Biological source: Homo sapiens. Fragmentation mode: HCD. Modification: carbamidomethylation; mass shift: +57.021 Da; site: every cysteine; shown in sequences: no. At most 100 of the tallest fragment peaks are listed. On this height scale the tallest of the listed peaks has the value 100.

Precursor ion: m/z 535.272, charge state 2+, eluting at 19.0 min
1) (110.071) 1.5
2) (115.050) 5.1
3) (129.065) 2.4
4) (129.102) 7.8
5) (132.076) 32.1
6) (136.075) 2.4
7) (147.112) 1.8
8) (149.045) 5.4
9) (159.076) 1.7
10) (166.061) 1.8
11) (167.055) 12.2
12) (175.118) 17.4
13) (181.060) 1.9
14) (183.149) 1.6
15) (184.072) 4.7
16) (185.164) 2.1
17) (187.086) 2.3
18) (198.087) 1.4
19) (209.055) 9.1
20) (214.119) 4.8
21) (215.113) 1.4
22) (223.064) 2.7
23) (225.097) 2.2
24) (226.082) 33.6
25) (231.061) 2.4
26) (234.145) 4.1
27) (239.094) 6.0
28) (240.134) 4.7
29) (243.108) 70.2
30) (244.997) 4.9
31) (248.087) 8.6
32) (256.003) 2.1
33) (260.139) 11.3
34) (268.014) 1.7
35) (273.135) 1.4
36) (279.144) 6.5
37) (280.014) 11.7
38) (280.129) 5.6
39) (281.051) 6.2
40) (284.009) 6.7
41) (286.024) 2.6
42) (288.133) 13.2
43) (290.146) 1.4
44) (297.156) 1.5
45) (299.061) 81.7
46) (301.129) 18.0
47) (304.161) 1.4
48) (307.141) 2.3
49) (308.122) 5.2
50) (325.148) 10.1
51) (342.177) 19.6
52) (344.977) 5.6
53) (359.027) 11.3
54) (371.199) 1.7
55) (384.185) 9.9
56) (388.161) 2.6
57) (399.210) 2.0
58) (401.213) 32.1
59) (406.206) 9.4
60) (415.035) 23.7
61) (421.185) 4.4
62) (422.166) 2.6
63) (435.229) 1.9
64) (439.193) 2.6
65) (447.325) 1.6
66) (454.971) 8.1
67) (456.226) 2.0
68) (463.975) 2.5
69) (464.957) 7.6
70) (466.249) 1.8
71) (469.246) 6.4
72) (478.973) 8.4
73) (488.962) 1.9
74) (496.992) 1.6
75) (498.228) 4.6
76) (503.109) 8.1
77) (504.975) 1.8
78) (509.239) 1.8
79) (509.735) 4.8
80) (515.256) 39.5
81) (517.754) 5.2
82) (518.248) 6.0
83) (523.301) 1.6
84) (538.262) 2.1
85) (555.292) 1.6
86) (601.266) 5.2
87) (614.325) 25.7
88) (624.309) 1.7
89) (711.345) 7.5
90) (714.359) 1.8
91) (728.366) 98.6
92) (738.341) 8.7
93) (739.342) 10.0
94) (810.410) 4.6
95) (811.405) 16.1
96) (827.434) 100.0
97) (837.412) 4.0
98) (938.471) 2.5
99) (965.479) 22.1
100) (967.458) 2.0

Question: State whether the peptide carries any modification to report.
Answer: None to report.

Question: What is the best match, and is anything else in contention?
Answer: {"NQVNVNPER": "99%"}

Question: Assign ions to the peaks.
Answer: y1 at 175.118; y2 at 304.161; y3 at 401.213; y4 at 515.256; y5 at 614.325; y6 at 728.366; y7 at 827.434; b2 at 243.108; b3 at 342.177; b5 at 555.292; y3-NH3 at 384.185; y4-NH3 at 498.228; y6-NH3 at 711.345; y7-NH3 at 810.410; y8-NH3 at 938.471; y8-H2O 2+ at 469.246; b2-H2O at 225.097; b2-NH3 at 226.082; b3-NH3 at 325.148; b4-NH3 at 439.193; b5-NH3 at 538.262; a2 at 215.113; int. VN at 214.119